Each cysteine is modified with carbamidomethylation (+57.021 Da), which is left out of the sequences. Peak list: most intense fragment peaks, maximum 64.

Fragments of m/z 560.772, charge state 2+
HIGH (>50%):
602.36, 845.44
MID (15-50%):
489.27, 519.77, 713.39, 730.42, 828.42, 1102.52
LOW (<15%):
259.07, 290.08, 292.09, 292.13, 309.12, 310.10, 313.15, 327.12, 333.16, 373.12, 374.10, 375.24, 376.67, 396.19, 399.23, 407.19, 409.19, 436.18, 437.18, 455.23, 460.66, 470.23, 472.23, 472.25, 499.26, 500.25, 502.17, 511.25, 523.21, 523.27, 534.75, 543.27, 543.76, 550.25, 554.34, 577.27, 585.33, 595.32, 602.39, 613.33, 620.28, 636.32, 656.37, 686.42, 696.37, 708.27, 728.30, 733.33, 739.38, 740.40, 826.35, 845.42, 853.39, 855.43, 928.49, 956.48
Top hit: QM[Oxidation]DQLNSLR (99%)
Monoisotopic mass: 1119.5343 Da
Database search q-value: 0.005
Protein match: Fibrinogen alpha chain (fga, A0A6P6JKQ0)
Neutral mass: 1119.529 Da
Stretches of unproven order: Q1-M2, S7-R9
Fragment annotation:
375.24,y3
489.27,y4
602.36,y5
730.42,y6
845.44,y7
472.25,y4-17
585.33,y5-17
713.39,y6-17
828.42,y7-17
928.49,y8-64
259.07,b2-17
373.12,b3-18
374.10,b3-17
728.30,b6-18

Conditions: The study characterises the proteome of rainbow trout coelomic fluid and looks for proteins that explain why salmonid eggs stay viable after ovulation. Coelomic fluid from three salmonid species was compared with ovarian fluid from non-salmonid fishes. Rainbow trout coelomic fluid was also fractionated by gel filtration and anion exchange, and the fractions that preserved egg viability were analysed. Cleaved with trypsin. The instrument in this experiment was timsTOF Pro.